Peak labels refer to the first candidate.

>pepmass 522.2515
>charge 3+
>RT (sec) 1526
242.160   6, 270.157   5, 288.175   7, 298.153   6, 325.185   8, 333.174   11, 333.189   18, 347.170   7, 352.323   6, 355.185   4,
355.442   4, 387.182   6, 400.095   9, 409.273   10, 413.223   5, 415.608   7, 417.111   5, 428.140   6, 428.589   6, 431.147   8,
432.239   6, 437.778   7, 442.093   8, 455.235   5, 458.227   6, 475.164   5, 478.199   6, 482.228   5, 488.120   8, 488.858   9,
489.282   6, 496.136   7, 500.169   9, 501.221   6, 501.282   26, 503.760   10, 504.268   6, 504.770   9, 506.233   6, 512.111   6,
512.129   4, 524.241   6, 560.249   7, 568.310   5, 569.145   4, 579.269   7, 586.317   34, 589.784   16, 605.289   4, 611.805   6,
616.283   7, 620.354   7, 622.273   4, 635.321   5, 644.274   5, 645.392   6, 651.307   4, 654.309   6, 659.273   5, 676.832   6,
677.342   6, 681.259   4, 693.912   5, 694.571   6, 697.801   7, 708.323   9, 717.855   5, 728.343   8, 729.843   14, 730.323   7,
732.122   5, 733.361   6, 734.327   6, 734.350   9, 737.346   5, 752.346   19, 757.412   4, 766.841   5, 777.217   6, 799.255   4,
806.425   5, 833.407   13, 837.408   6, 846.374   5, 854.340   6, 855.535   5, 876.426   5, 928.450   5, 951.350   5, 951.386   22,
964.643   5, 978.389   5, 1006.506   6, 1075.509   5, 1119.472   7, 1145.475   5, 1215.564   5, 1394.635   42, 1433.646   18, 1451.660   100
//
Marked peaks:
m/z 333.19: y2 +WK
m/z 501.28: y4 +PA
m/z 1006.51: y8
m/z 503.76: y8^2+
m/z 589.78: y10^2+ +GD
m/z 654.31: y11^2+ +E
m/z 1394.64: y12 +S
m/z 1451.66: y13 +G
m/z 387.18: b4
m/z 413.22: y7-H2O^2+
m/z 1433.65: y13-H2O
m/z 506.23: int. DYAR
Candidate sequences: {"LGSEGDYARDPAWK": "99%"}
Molecular formula: C69H101N19O23
Error: +0.6 ppm
Explained intensity: 30%
Backbone bonds with an ion: 7 of 13
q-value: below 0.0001
Protein match: Polyphosphate kinase (ppk1, A0A0H3C7E3)
Residues: 685-698
Observed mass: 1563.733 Da

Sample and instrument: organism=Caulobacter vibrioides NA1000. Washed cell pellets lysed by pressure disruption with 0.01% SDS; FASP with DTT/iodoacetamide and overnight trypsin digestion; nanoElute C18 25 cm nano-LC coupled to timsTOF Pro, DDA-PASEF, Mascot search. Recorded for this sample: strain: NA1000; material: whole cells. For digestion, trypsin was used. The instrument in this experiment was timsTOF Pro.